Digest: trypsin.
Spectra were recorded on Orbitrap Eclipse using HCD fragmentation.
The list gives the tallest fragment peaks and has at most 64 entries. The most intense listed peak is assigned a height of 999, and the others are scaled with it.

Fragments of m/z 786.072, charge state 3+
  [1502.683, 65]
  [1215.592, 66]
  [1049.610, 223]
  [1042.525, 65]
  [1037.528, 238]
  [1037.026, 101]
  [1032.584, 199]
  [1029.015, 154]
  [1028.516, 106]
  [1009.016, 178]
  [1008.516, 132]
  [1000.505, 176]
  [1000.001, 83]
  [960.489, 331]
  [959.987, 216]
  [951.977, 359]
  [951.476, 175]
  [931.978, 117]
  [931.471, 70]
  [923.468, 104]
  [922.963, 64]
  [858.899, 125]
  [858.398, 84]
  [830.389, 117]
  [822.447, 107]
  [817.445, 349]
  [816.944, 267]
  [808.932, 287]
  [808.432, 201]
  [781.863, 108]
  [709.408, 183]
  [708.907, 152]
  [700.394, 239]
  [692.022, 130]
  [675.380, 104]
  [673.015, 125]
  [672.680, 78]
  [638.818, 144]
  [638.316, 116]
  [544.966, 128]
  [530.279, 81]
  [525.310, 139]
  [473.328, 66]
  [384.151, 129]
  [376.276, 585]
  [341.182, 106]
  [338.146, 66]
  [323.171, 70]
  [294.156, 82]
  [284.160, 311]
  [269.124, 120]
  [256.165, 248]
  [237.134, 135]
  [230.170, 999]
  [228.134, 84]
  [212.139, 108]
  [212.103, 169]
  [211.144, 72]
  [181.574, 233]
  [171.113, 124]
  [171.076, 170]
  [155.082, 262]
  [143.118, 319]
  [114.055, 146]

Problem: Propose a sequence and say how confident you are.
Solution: (+42.01)-AGLGPGGGDSEGGPRPLFC(+57.02)RK(+229.16)
ID confidence: near certain

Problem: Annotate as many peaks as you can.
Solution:
114.055	b1
171.076	b2
212.103	int(GPG)
228.134	int(GLG)
230.170	tag ion
256.165	a3
269.124	int(GPGG)
284.160	b3
323.171	b4-18
341.182	b4
376.276	y1
384.151	int(PGGGD)
525.310	y6^2+
675.380	y3-17
700.394	y10-17^2+
708.907	y10^2+
709.408	y10^2+ isotope
808.432	y12-17^2+
808.932	y12-17^2+ isotope
816.944	y12^2+
817.445	y12^2+ isotope
822.447	y4-17
922.963	y15-17^2+
923.468	y15-17^2+ isotope
931.471	y15^2+
931.978	y15^2+ isotope
951.476	y16-17^2+
951.977	y16-17^2+ isotope
959.987	y16^2+
960.489	y16^2+ isotope
1000.001	y17-17^2+
1000.505	y17-17^2+ isotope
1008.516	y17^2+
1009.016	y17^2+ isotope
1028.516	y18-17^2+
1029.015	y18-17^2+ isotope
1032.584	y6-17
1037.026	y18^2+
1037.528	y18^2+ isotope
1049.610	y6